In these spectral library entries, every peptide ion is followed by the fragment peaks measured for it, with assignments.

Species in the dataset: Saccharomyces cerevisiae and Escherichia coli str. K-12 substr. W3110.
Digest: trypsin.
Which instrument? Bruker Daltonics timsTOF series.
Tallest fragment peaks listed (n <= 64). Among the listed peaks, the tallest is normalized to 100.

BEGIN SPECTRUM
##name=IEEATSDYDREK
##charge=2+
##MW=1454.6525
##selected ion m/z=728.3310
ProductMz  Intensity  label
215.135  2  a2
215.144  1
243.132  4  b2
243.136  5
330.129  1  internal EEA
331.228  2
354.163  1  b3-H2O
357.180  2
372.176  6  b3
395.151  2
432.259  4  y3
443.215  3  b4
456.172  5
507.251  2
542.745  5  y9²⁺
547.282  1  y4
548.287  1
564.251  2
564.744  2
583.274  2
590.337  2
598.645  1
607.271  9  y10²⁺
629.807  1
638.279  2
653.781  2
671.318  2
675.840  2
680.818  2
681.320  2
695.841  5
695.854  2
697.870  2
698.310  2
710.317  1
710.346  10  y5
710.825  2
713.396  3
721.353  2
776.390  3
807.363  2  y6-H2O
825.369  5  y6
825.394  1
894.395  3  y7-H2O
912.404  20  y7
996.434  2  y8-NH3
996.446  1
1001.551  2
1013.453  20  y8
1013.460  5
1084.490  14  y9
1085.462  10
1126.472  1
1195.517  10  y10-H2O
1213.530  22  y10
1307.559  4
1325.554  6  y11-NH3
1342.575  17  y11
1421.681  4
1421.723  2
1437.642  9
1438.702  5
1455.654  100  precursor
1455.684  93
END SPECTRUM
Estimated confidence: very strong

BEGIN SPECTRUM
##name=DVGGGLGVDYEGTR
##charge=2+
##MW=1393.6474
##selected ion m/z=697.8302
ProductMz  Intensity  label
215.107  5  b2
244.093  6
257.161  4
279.095  4  internal DY
284.160  4
284.169  3
285.155  4  internal GGGL
329.145  3  b4
333.191  4  y3
340.167  3
340.208  3
358.168  6
386.167  14  b5
400.192  5
430.229  7
459.239  7
471.256  5  a6
471.272  6
499.249  13  b6
528.276  3  a7
545.230  5
556.271  10  b7
557.224  4
582.282  3
589.809  7
590.790  7  y12²⁺
605.315  7
607.771  4
616.298  6
625.297  26  y5
645.310  6
650.353  3
657.327  8
740.320  59  y6
750.305  3
778.325  7
798.393  3
821.375  6  y7-H2O
824.404  4
839.389  29  y7
864.457  4
886.457  4
896.408  100  y8
933.467  5
941.393  6
942.393  7
947.459  6
955.484  4
975.011  4
978.505  4
1009.494  11  y9
1010.495  11  y9 isotope
1015.448  4
1033.539  3
1040.457  8
1040.473  3
1066.510  32  y10
1123.532  5  y11
1180.560  61  y12
1180.626  13
1350.599  8
1377.659  19
1393.579  19
1394.724  19
END SPECTRUM
Estimated confidence: very strong